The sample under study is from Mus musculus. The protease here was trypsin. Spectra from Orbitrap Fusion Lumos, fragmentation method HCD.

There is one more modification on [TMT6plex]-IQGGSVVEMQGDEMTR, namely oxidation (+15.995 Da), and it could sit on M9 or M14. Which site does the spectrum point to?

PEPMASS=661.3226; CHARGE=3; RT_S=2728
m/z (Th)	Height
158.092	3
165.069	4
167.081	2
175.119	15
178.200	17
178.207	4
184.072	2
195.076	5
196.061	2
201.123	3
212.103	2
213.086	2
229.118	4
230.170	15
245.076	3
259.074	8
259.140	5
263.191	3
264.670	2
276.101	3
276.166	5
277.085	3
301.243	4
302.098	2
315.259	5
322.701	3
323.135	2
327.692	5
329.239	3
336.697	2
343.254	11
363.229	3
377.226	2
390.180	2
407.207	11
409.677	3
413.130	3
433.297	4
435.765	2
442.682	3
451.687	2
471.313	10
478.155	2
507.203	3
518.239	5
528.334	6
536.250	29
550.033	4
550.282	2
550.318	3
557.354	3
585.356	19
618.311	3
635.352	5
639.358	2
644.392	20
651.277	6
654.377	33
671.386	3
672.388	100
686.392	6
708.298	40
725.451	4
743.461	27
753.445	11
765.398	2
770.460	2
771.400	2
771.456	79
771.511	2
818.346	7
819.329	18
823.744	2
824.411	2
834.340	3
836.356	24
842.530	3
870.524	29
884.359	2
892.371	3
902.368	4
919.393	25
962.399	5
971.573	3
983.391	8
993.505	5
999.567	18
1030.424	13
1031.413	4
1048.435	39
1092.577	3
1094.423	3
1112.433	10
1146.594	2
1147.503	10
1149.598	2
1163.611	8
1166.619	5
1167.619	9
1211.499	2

The modified residue is M9: [TMT6plex]-IQGGSVVEM[Oxidation]QGDEMTR. Ion evidence (y4 at 536.250, y6 at 708.298 and y7 at 836.356) fits M9, not M14.

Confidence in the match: 0.99
What each peak is: {"175.119": "y1", "276.166": "y2", "407.207": "y3", "536.250": "y4", "651.277": "y5", "708.298": "y6", "836.356": "y7", "983.391": "y8", "1112.433": "y9", "1211.499": "y10", "343.254": "b1", "471.313": "b2", "528.334": "b3", "585.356": "b4", "672.388": "b5", "771.456": "b6", "870.524": "b7", "999.567": "b8", "1146.594": "b9", "158.092": "y1-NH3", "259.140": "y2-NH3", "390.180": "y3-NH3", "518.239": "y4-H2O", "818.346": "y7-H2O", "819.329": "y7-NH3", "409.677": "y7-H2O(2+)", "919.393": "y8-CH4SO", "1048.435": "y9-CH4SO", "1094.423": "y9-H2O", "1147.503": "y10-CH4SO", "654.377": "b5-H2O", "753.445": "b6-H2O", "315.259": "a1", "644.392": "a5", "743.461": "a6", "842.530": "a7", "971.573": "a8", "201.123": "internal VE-CO", "229.118": "internal VE", "245.076": "internal DE", "259.074": "internal EM[Oxidation]-H2O", "276.101": "internal M[Oxidation]Q", "277.085": "internal EM[Oxidation]", "302.098": "internal GDE", "230.170": "tag ion"}